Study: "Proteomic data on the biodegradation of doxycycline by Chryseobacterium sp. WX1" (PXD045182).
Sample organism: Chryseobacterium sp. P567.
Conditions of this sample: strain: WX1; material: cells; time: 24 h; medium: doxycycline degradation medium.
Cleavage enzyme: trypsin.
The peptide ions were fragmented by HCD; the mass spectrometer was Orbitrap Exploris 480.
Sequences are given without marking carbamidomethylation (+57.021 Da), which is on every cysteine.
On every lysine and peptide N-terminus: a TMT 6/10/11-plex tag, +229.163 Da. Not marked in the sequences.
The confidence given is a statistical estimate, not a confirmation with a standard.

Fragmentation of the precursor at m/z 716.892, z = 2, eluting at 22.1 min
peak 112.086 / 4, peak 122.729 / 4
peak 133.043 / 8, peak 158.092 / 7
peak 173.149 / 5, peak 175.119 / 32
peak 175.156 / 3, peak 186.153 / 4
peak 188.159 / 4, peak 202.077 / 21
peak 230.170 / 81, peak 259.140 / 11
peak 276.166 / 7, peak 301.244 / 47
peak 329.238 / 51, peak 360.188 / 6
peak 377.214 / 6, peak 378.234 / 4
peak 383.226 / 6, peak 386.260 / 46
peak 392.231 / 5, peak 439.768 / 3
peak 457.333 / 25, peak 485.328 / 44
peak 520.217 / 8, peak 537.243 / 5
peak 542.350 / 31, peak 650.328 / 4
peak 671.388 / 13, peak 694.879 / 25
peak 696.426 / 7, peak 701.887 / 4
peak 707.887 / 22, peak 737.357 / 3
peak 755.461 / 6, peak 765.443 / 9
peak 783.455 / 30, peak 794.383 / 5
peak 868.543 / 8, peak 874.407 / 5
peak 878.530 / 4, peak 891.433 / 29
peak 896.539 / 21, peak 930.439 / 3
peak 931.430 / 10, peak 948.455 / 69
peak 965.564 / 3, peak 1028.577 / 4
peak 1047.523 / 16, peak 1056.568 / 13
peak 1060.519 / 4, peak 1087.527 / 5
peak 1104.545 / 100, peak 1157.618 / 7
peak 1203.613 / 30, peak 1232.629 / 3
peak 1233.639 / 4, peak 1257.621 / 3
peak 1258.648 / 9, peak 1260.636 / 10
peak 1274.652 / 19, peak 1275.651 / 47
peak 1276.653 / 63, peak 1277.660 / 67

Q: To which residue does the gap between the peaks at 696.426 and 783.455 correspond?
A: gap=87.029; residue=serine (S); residue mass=87.032

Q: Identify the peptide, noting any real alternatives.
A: VGVGPGSICTTR
Assignment confidence: 0.99

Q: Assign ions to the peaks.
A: imm. R-NH3 = 112.09, imm. C(cam) = 133.04, y1-NH3 = 158.09, y1 = 175.12, cleaved tag = 230.17, y2-NH3 = 259.14, y2 = 276.17, a1 = 301.24, b1 = 329.24, y3-NH3 = 360.19, y3 = 377.21, b2 = 386.26, a3 = 457.33, b3 = 485.33, y4-NH3 = 520.22, y4 = 537.24, b4 = 542.35, y5 = 650.33, b6 = 696.43, precursor-H2O++ = 707.89, y6 = 737.36, a7 = 755.46, b7-H2O = 765.44, b7 = 783.46, y7 = 794.38, a8 = 868.54, y8-NH3 = 874.41, b8-H2O = 878.53, y8 = 891.43, b8 = 896.54, y9-H2O = 930.44, y9-NH3 = 931.43, y9 = 948.46, a9 = 1028.58, y10 = 1047.52, b9 = 1056.57, y11-NH3 = 1087.53, y11 = 1104.55, b10 = 1157.62

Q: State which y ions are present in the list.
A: y1, y2, y3, y4, y5, y6, y7, y8, y9, y10 and y11.

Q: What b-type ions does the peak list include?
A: b1, b2, b3, b4, b6, b7, b8, b9 and b10.

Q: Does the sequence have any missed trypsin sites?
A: None were missed.